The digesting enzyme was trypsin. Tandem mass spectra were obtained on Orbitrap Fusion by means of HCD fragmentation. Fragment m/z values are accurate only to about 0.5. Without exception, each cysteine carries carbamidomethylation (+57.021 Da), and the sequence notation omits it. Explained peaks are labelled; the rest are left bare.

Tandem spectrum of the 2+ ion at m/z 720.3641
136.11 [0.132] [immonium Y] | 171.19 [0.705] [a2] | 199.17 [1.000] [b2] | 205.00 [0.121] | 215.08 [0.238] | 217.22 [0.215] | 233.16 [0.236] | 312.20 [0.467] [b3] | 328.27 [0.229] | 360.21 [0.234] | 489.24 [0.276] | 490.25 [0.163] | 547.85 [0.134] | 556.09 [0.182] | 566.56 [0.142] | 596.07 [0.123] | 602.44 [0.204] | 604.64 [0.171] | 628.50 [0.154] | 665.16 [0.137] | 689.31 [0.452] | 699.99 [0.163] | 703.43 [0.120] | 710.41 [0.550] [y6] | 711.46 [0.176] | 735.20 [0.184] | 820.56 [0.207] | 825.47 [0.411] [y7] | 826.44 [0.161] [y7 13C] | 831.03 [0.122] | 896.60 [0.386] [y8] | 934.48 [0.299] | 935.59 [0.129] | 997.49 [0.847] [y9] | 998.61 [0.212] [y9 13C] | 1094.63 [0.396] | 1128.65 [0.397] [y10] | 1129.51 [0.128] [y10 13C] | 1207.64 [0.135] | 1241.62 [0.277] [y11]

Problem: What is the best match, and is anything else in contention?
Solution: VVIMTADGSYVER, 99%

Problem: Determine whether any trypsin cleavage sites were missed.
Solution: No, none.

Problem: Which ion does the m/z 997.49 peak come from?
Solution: The identity of the m/z 997.49 peak is y9: the last 9 residues (TADGSYVER), charge 1+.